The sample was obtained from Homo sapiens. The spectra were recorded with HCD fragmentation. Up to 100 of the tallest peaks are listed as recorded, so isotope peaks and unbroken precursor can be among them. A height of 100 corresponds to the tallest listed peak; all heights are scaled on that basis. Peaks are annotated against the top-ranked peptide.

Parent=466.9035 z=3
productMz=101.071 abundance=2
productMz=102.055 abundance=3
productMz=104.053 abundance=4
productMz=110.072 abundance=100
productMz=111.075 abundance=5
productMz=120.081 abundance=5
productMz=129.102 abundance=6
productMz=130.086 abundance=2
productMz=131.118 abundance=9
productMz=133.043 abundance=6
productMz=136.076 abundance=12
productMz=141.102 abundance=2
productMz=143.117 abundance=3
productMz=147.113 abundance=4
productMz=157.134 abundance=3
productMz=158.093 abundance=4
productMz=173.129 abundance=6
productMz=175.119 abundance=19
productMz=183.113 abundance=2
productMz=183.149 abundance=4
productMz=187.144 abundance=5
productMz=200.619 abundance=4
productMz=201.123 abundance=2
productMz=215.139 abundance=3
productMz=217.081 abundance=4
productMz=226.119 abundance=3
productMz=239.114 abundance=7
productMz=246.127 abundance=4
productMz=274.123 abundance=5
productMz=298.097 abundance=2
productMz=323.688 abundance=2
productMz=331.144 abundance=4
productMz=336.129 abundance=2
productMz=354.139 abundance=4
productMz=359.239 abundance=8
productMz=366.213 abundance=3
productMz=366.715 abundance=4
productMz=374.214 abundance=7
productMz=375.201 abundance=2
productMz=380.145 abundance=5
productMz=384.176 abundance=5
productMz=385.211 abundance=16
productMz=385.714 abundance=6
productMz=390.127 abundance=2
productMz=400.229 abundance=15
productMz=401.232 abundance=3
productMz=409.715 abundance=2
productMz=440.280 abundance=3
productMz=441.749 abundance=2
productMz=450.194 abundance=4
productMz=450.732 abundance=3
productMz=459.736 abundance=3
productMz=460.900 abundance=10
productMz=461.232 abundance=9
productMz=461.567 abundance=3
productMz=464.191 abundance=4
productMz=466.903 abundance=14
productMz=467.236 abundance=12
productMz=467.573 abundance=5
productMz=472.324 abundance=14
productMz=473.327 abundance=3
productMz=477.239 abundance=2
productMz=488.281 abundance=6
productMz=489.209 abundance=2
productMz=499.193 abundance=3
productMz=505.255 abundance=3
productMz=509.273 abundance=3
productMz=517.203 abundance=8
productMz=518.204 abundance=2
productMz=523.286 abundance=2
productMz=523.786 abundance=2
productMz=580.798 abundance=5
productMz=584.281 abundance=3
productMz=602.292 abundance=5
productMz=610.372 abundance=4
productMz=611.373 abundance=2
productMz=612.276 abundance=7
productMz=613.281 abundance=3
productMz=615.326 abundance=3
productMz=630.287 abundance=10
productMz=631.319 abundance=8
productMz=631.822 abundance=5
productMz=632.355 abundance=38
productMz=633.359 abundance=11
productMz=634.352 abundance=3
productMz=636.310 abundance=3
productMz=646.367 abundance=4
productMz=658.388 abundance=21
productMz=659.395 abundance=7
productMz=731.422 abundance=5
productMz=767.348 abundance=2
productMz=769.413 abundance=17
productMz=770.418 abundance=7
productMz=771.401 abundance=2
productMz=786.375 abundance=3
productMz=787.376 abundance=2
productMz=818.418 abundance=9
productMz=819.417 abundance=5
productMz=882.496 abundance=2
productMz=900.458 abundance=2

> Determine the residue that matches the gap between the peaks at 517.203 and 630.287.
A residue mass of 113.084, that of leucine or isoleucine (L/I), matches the observed gap of 113.084.

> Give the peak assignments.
[(175.119, "y1 +R"), (359.239, "y3 +AL"), (472.324, "y4 +L"), (632.355, "y5 +C[+57.0215]"), (769.413, "y6 +H"), (385.211, "y6++"), (882.496, "y7 +I"), (441.749, "y7++"), (523.286, "y8++ +Y"), (580.798, "y9++ +D"), (631.319, "y10++ +T"), (239.114, "b2 +HT"), (354.139, "b3 +D"), (517.203, "b4 +Y"), (630.287, "b5 +I"), (767.348, "b6 +H"), (384.176, "b6++"), (464.191, "b7++ +C[+57.0215]"), (158.093, "y1-NH3"), (615.326, "y5-NH3"), (336.129, "b3-H2O"), (499.193, "b4-H2O"), (612.276, "b5-H2O"), (489.209, "a4"), (602.292, "a5"), (460.900, "precursor-H2O+++"), (466.903, "precursor+++"), (217.081, "int. TD"), (246.127, "int. C[+57.0215]L-CO"), (274.123, "int. C[+57.0215]L"), (298.097, "int. HC[+57.0215]"), (380.145, "int. TDY"), (110.072, "immonium H"), (133.043, "immonium C(cam)"), (136.076, "immonium Y"), (111.075, "immonium H isotope"), (385.714, "y6++ isotope"), (461.232, "precursor-H2O+++ isotope"), (461.567, "precursor-H2O+++ 2nd isotope"), (467.236, "precursor+++ isotope"), (467.573, "precursor+++ 2nd isotope"), (473.327, "y4 isotope"), (518.204, "b4 isotope"), (523.786, "y8++ isotope"), (613.281, "b5-H2O isotope"), (631.822, "y10++ isotope"), (633.359, "y5 isotope"), (770.418, "y6 isotope")]

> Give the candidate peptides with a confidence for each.
HTDYIHC[+57.0215]LALR
Assignment confidence: 0.99
Alternatives: none close